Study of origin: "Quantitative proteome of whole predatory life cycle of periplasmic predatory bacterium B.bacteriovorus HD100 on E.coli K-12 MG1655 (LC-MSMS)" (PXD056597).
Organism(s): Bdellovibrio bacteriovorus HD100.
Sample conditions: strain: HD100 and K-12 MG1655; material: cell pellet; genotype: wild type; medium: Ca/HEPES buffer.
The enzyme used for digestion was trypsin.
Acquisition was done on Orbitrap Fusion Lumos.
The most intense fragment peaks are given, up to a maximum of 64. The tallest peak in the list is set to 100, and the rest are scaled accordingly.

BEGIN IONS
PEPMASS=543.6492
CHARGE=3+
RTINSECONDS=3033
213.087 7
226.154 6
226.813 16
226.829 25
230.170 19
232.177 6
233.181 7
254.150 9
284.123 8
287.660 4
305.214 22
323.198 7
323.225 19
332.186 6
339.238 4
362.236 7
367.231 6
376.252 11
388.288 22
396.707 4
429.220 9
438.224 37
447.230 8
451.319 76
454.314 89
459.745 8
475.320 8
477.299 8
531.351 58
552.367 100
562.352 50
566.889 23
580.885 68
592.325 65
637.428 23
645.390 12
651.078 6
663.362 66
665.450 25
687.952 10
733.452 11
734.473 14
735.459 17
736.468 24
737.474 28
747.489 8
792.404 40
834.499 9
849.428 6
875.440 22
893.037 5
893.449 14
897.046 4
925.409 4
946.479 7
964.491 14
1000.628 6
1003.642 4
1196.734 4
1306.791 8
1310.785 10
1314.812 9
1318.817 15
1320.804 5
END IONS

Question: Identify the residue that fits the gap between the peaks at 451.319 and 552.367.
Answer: Delta = 101.048; match: threonine (T) (residue mass 101.048).

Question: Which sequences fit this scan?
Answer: (+304.21)-ATDAETAITK(+304.21) (confidence 99%)

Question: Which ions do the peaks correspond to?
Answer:
552.367,y2
451.319,y1
663.362,b4
592.325,b3
792.404,b5
665.450,y3
305.214,whole tag
875.440,b6-H2O
964.491,b7
893.449,b6
376.252,b1
477.299,b2
946.479,b7-H2O

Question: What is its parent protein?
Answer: Putative hemagglutinin/hemolysin-related protein (Bd0209, Q6MR86), residues 662 to 671.